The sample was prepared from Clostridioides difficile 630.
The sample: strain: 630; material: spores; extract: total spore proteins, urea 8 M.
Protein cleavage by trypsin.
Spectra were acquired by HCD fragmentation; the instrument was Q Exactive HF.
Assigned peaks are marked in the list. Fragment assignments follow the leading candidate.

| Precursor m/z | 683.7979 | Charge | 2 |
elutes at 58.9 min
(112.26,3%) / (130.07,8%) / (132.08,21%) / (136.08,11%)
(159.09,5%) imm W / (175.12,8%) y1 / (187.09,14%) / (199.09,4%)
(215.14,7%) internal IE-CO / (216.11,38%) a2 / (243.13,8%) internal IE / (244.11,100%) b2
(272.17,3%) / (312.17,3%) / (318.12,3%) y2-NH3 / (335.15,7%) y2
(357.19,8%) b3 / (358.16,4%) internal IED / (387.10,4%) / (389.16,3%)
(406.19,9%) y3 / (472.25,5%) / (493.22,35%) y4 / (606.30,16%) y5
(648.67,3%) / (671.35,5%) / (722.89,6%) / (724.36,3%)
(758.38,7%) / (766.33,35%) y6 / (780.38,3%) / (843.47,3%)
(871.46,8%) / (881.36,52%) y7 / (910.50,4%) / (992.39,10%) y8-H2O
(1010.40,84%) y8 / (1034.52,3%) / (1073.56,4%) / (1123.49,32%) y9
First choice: GWIEDC(+57.02)ISAC(+57.02)R (about even); alternatively GWLEDC(+57.02)ISAC(+57.02)R (about even)